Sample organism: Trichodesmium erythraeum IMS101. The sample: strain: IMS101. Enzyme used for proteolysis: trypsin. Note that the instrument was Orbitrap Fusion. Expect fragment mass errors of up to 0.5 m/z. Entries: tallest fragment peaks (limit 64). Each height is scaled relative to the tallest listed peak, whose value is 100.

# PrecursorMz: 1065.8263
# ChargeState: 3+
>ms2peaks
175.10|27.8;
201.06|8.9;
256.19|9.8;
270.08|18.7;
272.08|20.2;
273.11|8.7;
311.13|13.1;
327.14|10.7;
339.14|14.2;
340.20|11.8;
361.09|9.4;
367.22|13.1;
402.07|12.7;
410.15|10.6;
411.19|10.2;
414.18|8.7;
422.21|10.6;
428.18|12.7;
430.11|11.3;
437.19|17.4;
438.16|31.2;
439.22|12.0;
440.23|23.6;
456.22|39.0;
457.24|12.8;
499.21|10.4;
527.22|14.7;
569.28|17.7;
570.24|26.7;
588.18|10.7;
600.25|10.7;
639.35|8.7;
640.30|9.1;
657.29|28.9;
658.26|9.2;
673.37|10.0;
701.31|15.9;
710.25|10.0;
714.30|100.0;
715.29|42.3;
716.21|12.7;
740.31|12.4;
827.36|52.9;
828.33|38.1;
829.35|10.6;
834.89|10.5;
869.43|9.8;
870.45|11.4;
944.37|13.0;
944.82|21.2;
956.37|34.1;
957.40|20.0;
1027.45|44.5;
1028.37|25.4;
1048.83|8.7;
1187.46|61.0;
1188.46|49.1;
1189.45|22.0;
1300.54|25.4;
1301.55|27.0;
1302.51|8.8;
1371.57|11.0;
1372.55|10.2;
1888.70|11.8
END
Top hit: EAALAIANDPAGITPGDC[Carbamidomethyl]SALC[Carbamidomethyl]AEIGGYFDR, 0.99
Elemental formula: C136H211N37O48S2; Precursor mass error: -2.4 ppm; Matched intensity: 63%; Bond coverage: 18 of 30; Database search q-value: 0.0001; Source protein: Phycocyanin, beta subunit (Tery_5049, Q10UW7); Residues: 136-166; Precursor neutral mass: 3194.457 Da
Peak identities: 175.10: y1; 437.19: y3; 600.25: y4; 657.29: y5; 714.30: y6; 827.36: y7; 414.18: y7(2+); 956.37: y8; 1027.45: y9; 1187.46: y10; 1300.54: y11; 1371.57: y12; 944.82: y17(2+); 201.06: b2; 272.08: b3; 456.22: b5; 569.28: b6; 640.30: b7; 869.43: b9; 639.35: y5-H2O; 367.22: b4-H2O; 438.16: b5-H2O; 428.18: a5; 439.22: b5-H2O iso1; 457.24: b5 iso1; 658.26: y5 iso1; 715.29: y6 iso1; 957.40: y8 iso1; 1028.37: y9 iso1; 1188.46: y10 iso1; 1372.55: y12 iso1